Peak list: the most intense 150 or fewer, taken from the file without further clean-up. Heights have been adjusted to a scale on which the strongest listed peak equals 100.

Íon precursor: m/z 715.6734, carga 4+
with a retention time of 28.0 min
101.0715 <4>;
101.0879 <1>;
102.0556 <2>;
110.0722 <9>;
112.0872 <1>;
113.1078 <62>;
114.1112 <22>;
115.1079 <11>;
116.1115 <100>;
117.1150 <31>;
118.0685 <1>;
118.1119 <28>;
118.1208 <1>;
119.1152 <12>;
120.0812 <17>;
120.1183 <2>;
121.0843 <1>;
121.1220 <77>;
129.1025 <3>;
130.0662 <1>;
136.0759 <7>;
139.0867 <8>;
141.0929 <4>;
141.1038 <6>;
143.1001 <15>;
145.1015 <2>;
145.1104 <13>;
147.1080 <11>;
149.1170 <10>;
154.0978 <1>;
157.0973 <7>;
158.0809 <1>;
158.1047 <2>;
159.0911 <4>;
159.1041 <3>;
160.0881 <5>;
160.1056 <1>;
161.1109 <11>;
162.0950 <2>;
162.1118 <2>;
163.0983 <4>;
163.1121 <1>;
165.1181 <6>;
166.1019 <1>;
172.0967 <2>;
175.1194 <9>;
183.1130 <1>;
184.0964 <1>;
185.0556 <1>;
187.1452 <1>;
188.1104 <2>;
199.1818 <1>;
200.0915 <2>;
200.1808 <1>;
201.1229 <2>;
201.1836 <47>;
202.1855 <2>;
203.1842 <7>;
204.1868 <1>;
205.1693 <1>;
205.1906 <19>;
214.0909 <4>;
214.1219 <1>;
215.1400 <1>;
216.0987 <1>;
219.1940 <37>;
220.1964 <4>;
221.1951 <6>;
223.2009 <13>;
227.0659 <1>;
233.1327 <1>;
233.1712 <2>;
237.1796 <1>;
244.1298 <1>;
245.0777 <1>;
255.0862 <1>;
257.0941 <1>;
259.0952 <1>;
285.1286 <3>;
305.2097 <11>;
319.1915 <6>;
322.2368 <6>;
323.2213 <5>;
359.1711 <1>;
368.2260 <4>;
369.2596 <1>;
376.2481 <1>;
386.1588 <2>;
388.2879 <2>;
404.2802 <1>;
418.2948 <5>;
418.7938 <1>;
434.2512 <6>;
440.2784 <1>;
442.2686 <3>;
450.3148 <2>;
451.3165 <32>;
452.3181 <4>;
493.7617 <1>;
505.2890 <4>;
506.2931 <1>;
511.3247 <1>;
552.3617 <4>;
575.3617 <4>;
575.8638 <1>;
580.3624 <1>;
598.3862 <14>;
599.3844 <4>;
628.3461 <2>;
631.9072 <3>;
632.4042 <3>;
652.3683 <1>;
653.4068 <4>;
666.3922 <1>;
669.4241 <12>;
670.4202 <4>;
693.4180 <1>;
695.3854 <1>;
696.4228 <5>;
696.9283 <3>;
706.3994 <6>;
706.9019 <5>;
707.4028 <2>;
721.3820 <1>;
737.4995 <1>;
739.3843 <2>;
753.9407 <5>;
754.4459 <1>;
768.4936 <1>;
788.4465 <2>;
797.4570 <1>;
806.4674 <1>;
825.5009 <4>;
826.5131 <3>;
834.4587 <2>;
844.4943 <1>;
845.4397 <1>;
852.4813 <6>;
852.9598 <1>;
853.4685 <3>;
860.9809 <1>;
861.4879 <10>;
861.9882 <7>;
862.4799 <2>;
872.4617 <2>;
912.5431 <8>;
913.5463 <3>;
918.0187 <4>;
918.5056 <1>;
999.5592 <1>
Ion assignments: 101.0715: immonium Q | 102.0556: immonium E | 113.1078: reporter ion | 114.1112: reporter ion | 115.1079: reporter ion | 116.1115: reporter ion | 117.1150: reporter ion | 118.1119: reporter ion | 118.1208: reporter ion | 119.1152: reporter ion | 120.1183: reporter ion | 121.1220: reporter ion | 244.1298: SGV internal | 305.2097: cleaved tag | 369.2596: b1²⁺ | 442.2686: SQLI internal | 451.3165: y1 | 452.3181: y1+i | 575.3617: b6²⁺ | 575.8638: b6²⁺+i | 598.3862: y2 | 599.3844: y2+i | 631.9072: b7²⁺ | 632.4042: b7²⁺+i | 669.4241: y3 | 696.4228: b8²⁺ | 696.9283: b8²⁺+i | 753.9407: b9²⁺ | 754.4459: b9²⁺+i | 768.4936: y4 | 788.4465: b10-H2O²⁺ | 797.4570: b10²⁺ | 825.5009: y5 | 852.4813: b11-H2O²⁺ | 852.9598: b11-NH3²⁺ | 861.4879: b11²⁺ | 861.9882: b11²⁺+i | 912.5431: y6 | 913.5463: y6+i | 918.0187: b12²⁺
Candidate: (+304.21)-K(+304.21)VQGGALEDSQLISGVAFK(+304.21) (99%)
Modified residues: an iTRAQ 8-plex tag on the N-terminus, an iTRAQ 8-plex tag on K1 and an iTRAQ 8-plex tag on K19
Elemental formula: C107[13C]21H215N32[15N]3O37
Calculated monoisotopic mass: 2858.6634 Da
Precursor mass error: +0.4 ppm
Intensity explained: 54%
Bonds covered: 14 of 18
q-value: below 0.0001
Neutral mass: 2858.664 Da

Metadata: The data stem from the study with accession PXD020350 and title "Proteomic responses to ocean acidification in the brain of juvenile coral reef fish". The sample comes from Acanthochromis polyacanthus. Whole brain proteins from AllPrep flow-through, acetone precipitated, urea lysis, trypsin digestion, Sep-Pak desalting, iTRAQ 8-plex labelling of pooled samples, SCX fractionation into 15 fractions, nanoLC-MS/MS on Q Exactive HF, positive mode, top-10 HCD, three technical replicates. Peptides were generated by digestion with trypsin. What were the spectra measured on? Q Exactive HF.